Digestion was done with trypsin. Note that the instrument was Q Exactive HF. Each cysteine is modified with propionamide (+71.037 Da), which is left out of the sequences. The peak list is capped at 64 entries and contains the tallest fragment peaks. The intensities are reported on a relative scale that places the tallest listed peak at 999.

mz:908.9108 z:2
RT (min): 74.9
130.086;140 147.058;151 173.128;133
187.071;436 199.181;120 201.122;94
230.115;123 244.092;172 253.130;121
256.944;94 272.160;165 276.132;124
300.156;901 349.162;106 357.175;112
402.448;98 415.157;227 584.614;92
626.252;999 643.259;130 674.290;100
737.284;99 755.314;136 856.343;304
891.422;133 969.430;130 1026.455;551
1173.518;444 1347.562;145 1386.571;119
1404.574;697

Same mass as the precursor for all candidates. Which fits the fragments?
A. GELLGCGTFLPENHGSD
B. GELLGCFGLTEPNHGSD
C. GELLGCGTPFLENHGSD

Answer: B
b and y ions matched: 7 for A, 11 for B and 7 for C.

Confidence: 0.99
Assignments: b2 187.071 | a3 272.160 | b3 300.156 | int. PNH 349.162 | y4 415.157 | y6 626.252 | y12^2 674.290 | y7-18 737.284 | y8 856.343 | y9 969.430 | y10 1026.455 | y11 1173.518 | y12 1347.562 | y13-18 1386.571 | y13 1404.574